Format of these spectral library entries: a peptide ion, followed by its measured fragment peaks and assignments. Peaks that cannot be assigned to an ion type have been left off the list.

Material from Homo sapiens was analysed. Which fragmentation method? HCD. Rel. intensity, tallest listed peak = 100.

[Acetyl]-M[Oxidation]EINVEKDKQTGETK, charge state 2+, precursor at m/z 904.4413
129.102;19 <y1-H2O>
147.113;9 <y1>
162.059;5 <a1>
190.053;100 <b1>
214.119;7 <int. NV>
228.134;8 <int. IN>
230.150;8 <y2-H2O>
248.160;39 <y2>
255.097;42 <b2-CH4SO>
319.095;83 <b2>
339.166;11 <int. EIN-H2O>
357.176;24 <int. EIN>
359.191;10 <y3-H2O>
368.181;23 <b3-CH4SO>
404.184;24 <a3>
432.179;33 <b3>
434.223;20 <y4>
482.224;13 <b4-CH4SO>
535.271;33 <y5>
546.224;10 <b4>
581.291;10 <b5-CH4SO>
631.835;8 <y11 2+>
645.284;15 <b5>
646.303;11 <y6-NH3>
663.329;19 <y6>
680.342;10 <y12-NH3 2+>
688.853;19 <y12 2+>
745.395;21 <y13 2+>
791.425;31 <y7>
809.917;8 <y14 2+>
872.440;68 <precursor-CH4SO 2+>
888.442;7 <y8-H2O>
895.433;11 <precursor-H2O 2+>
906.451;33 <y8>
953.458;9 <b8-CH4SO>
1034.546;35 <y9>
1163.588;51 <y10>
1209.616;5 <b10-CH4SO>
1244.649;7 <y11-H2O>
1262.657;29 <y11>
1358.678;10 <y12-H2O>
1359.677;15 <y12-NH3>
1376.698;56 <y12>
1472.758;6 <y13-NH3>
1489.776;8 <y13>
Match confidence: confident, 99%

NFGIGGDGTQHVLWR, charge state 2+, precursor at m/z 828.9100
110.072;43 <Imm-H>
120.081;94 <Imm-F>
159.091;8 <Imm-W>
175.119;40 <y1>
234.123;19 <a2>
262.119;56 <b2>
319.139;74 <b3>
361.196;16 <y2>
474.279;40 <y3>
498.767;10 <y8 2+>
573.354;16 <y4>
613.307;21 <y11 2+>
669.842;11 <y12 2+>
698.365;16 <y13 2+>
710.412;40 <y5>
771.893;15 <y14 2+>
996.530;53 <y8>
1225.616;100 <y11>
Match confidence: fairly confident, 90%